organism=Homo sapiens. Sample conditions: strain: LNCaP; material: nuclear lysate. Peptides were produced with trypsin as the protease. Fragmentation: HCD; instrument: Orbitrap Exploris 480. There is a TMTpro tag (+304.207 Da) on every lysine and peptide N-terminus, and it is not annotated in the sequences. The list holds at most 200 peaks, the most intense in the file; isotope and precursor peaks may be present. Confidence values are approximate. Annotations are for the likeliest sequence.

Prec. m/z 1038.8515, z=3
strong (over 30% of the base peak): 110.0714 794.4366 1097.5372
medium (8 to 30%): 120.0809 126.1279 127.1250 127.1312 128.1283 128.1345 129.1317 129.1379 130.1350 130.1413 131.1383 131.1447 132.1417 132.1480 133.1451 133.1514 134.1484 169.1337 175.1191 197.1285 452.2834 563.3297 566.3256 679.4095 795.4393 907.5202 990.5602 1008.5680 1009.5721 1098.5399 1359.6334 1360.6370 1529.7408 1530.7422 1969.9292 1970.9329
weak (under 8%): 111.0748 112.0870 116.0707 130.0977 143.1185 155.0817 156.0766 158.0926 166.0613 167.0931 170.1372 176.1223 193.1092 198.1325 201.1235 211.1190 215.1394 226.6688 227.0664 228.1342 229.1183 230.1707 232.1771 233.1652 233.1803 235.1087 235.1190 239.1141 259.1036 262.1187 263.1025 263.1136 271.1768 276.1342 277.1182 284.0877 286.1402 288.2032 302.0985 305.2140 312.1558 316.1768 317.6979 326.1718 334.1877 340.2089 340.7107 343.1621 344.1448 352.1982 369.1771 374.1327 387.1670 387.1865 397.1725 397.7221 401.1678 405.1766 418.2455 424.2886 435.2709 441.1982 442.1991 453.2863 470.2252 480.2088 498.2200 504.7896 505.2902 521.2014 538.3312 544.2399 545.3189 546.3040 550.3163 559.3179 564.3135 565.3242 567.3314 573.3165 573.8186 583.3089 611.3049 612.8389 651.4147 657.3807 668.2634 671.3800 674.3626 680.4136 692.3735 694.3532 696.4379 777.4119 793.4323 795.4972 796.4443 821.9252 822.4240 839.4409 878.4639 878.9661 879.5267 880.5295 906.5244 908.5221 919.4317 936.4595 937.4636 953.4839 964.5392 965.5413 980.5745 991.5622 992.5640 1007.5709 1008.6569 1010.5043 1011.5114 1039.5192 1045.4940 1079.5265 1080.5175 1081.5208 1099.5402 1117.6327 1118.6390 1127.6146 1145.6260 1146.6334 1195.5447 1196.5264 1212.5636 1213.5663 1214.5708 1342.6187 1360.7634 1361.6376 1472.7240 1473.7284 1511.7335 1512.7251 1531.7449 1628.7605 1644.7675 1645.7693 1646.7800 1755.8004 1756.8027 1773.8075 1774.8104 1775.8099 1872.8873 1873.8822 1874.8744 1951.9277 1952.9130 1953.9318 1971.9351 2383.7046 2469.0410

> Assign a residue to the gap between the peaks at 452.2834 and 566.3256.
Subtraction gives 114.0422, which matches the residue mass of asparagine (N) (114.0429).

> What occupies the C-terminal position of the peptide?
Residue: arginine (R).

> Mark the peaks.
175.1191: y1 +R
288.2032: y2 +L
435.2709: y3 +F
563.3297: y4 +Q
692.3735: y5 +E
839.4409: y6 +F
953.4839: y7 +N
1010.5043: y8 +G
1097.5372: y9 +S
1212.5636: y10 +D
1359.6334: y11 +F
1472.7240: y12 +I
1529.7408: y13 +G
1644.7675: y14 +D
1773.8075: y15 +E
1872.8873: y16 +V
1969.9292: y17 +P
452.2834: b1 +F
566.3256: b2 +N
679.4095: b3 +L
794.4366: b4 +D
907.5202: b5 +L
1008.5680: b6 +T
1145.6260: b7 +H
573.3165: b7++
671.3800: b9++ +PV
821.9252: b12++ +EDG
878.4639: b13++ +I
158.0926: y1-NH3
271.1768: y2-NH3
418.2455: y3-NH3
545.3189: y4-H2O
546.3040: y4-NH3
674.3626: y5-H2O
936.4595: y7-NH3
1079.5265: y9-H2O
1080.5175: y9-NH3
1195.5447: y10-NH3
1511.7335: y13-H2O
1512.7251: y13-NH3
1755.8004: y15-H2O
1951.9277: y17-H2O
1952.9130: y17-NH3
1045.4940: y18-NH3++
777.4119: b4-NH3
990.5602: b6-H2O
1127.6146: b7-H2O
564.3135: b7-H2O++
612.8389: b8-H2O++
424.2886: a1
538.3312: a2
651.4147: a3
879.5267: a5
980.5745: a6
1117.6327: a7
169.1337: internal PV-CO
197.1285: internal PV
201.1235: internal LD-CO
211.1190: internal TH-CO
215.1394: internal LT
228.1342: internal NL
229.1183: internal LD
235.1087: internal FD-CO
235.1190: internal HP
239.1141: internal TH
259.1036: internal SGN
262.1187: internal NF
263.1025: internal FD
276.1342: internal QF
277.1182: internal FE
284.0877: internal EDG-H2O
286.1402: internal DGI
302.0985: internal EDG
326.1718: internal PVE
334.1877: internal HPV
343.1621: internal NLD
344.1448: internal VED
352.1982: internal LTH
374.1327: internal DSGN
387.1670: internal FEQ-H2O
401.1678: internal VEDG
405.1766: internal FEQ
441.1982: internal PVED
498.2200: internal PVEDG
611.3049: internal PVEDGI
110.0714: imm. H
112.0870: imm. R-NH3
120.0809: imm. F
305.2140: tag ion
126.1279: tag reporter
127.1250: tag reporter
127.1312: tag reporter
128.1283: tag reporter
128.1345: tag reporter
129.1317: tag reporter
129.1379: tag reporter
130.1350: tag reporter
130.1413: tag reporter
131.1383: tag reporter
131.1447: tag reporter
132.1417: tag reporter
132.1480: tag reporter
133.1451: tag reporter
133.1514: tag reporter
134.1484: tag reporter
111.0748: imm. H 13C
170.1372: internal PV-CO 13C
176.1223: y1 13C
198.1325: internal PV 13C
442.1991: internal PVED 13C
453.2863: b1 13C
567.3314: b2 13C
573.8186: b7++ 13C
680.4136: b3 13C
795.4393: b4 13C
796.4443: b4 13C2
822.4240: b12++ 13C
878.9661: b13++ 13C
880.5295: a5 13C
908.5221: b5 13C
937.4636: y7-NH3 13C
991.5622: b6-H2O 13C
992.5640: b6-H2O 13C2
1009.5721: b6 13C
1011.5114: y8 13C
1081.5208: y9-NH3 13C
1098.5399: y9 13C
1099.5402: y9 13C2
1118.6390: a7 13C
1146.6334: b7 13C
1213.5663: y10 13C
1214.5708: y10 13C2
1360.6370: y11 13C
1361.6376: y11 13C2
1473.7284: y12 13C
1530.7422: y13 13C
1531.7449: y13 13C2
1645.7693: y14 13C
1646.7800: y14 13C2
1756.8027: y15-H2O 13C
1774.8104: y15 13C
1775.8099: y15 13C2
1873.8822: y16 13C
1874.8744: y16 13C2
1953.9318: y17-NH3 13C
1970.9329: y17 13C
1971.9351: y17 13C2

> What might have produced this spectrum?
FNLDLTHPVEDGIFDSGNFEQFLR
Certainty: almost certain, 99%
Other candidates: none close

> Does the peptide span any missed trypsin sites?
Zero missed sites.

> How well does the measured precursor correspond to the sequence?
That is an error of -3.0 ppm, since the calculated m/z is 1038.8546.